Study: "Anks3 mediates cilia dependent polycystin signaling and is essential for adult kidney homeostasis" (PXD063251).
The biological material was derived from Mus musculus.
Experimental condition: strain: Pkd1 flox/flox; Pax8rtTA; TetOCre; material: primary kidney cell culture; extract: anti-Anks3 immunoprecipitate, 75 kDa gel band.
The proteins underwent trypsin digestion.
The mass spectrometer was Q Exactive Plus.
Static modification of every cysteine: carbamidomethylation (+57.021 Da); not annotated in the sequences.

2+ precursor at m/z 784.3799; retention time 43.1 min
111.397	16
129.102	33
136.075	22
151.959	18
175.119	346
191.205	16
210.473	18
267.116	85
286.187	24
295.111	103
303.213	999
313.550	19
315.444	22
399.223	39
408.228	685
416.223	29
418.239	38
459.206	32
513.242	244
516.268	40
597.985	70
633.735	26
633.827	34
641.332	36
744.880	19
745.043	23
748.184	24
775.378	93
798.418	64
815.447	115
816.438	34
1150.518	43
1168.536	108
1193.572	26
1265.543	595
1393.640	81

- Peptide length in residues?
  13 residues long.

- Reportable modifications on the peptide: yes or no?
  No, nothing to report.

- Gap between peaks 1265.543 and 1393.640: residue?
  The observed gap, 128.097, agrees with the residue mass of lysine (K), 128.095.

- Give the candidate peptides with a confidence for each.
  MYLETDPSGRDKR
Conf.: high, 99%

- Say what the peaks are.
  136.075: imm. Y
175.119: y(1)
267.116: a(2)
286.187: y(2)-NH3
295.111: b(2)
303.213: y(2)
399.223: y(7)-H2O²⁺
408.228: y(7)²⁺
418.239: y(3)
459.206: LETD internal
513.242: PSGRD internal
516.268: y(9)²⁺
641.332: PSGRDK internal
775.378: p-H2O²⁺
798.418: y(7)-NH3
815.447: y(7)
1150.518: b(10)
1265.543: b(11)
1393.640: b(12)

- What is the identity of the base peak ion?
  m/z 303.213 is labelled y(2), which refers to the last 2 residues (KR), charge 1+.